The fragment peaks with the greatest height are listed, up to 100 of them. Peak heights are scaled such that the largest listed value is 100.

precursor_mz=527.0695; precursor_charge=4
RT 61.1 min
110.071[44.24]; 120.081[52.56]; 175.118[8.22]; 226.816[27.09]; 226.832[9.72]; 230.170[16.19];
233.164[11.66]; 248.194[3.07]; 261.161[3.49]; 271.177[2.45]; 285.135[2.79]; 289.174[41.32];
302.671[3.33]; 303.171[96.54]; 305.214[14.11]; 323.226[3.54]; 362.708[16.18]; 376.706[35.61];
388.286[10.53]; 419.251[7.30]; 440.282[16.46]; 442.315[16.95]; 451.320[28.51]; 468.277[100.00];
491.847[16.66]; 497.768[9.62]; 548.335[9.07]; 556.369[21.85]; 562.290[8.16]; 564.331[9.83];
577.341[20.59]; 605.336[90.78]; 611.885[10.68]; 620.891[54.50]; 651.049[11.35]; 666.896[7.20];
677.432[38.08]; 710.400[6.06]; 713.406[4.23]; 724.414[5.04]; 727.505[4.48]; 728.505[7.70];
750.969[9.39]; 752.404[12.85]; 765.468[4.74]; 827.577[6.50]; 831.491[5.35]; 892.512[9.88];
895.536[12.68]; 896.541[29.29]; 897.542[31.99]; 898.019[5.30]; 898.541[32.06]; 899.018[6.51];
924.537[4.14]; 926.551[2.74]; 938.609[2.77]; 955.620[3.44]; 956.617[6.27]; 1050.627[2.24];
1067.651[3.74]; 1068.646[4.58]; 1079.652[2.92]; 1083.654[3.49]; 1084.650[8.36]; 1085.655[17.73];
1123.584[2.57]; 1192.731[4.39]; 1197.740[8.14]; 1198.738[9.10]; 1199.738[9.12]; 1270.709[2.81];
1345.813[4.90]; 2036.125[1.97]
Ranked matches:
1. [TMTpro]-YHFIEEVK[TMTpro]K[TMTpro] (confident)
Theoretical neutral mass: 2104.2502 Da; Precursor error: -0.6 ppm; Share of listed intensity explained: 61%; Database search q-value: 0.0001; Observed mass: 2104.249 Da
Ion assignments:
immonium H	110.071
immonium F	120.081
internal FI-CO	233.164
internal FI	261.161
internal HF	285.135
b2(2+)	303.171
cleaved tag	305.214
b3(2+)	376.706
a1	440.282
y2(2+)	442.315
y1	451.320
b1	468.277
y3(2+)	491.847
b5(2+)	497.768
y4(2+)	556.369
b6(2+)	562.290
a2	577.341
b2	605.336
y5-H2O(2+)	611.885
y5(2+)	620.891
y6(2+)	677.432
a3	724.414
y7(2+)	750.969
b3	752.404

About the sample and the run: Cleaved with trypsin. The instrument in this experiment was Orbitrap Fusion Lumos.